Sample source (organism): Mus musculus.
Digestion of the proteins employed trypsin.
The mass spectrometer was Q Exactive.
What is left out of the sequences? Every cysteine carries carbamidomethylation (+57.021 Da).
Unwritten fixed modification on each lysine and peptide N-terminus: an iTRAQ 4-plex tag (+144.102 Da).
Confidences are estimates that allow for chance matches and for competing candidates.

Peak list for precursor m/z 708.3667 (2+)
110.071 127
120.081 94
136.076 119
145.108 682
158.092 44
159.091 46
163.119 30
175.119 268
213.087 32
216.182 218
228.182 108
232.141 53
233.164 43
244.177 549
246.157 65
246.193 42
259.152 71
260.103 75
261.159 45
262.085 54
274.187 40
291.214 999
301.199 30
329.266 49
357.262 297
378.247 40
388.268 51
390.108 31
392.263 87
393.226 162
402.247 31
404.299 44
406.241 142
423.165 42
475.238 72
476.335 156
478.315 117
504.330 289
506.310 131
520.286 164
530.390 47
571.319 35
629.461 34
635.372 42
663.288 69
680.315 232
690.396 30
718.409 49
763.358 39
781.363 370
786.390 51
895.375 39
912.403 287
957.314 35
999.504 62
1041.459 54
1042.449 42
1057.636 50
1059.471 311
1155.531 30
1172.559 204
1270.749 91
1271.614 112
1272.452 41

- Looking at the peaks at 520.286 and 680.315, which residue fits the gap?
  Spacing 160.029 -> cysteine (C) with carbamidomethylation, residue mass 160.031.

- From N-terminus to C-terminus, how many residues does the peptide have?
  Peptide length = 9 residues.

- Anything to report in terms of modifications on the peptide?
  No, nothing to report.

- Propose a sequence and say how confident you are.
  1) VIFMTCNDK, 99%

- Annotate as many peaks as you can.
  120.081: imm F, 145.108: whole tag, 216.182: a1, 233.164: int. IF-CO, 244.177: b1, 261.159: int. IF, 262.085: int. TC, 274.187: y1-NH3, 291.214: y1, 329.266: a2, 357.262: b2, 390.108: int. CND, 406.241: y2, 476.335: a3, 504.330: b3, 520.286: y3, 635.372: b4, 663.288: y4-NH3, 680.315: y4, 718.409: b5-H2O, 763.358: y5-H2O, 781.363: y5, 895.375: y6-NH3, 912.403: y6, 1041.459: y7-H2O, 1042.449: y7-NH3, 1059.471: y7, 1155.531: y8-NH3, 1172.559: y8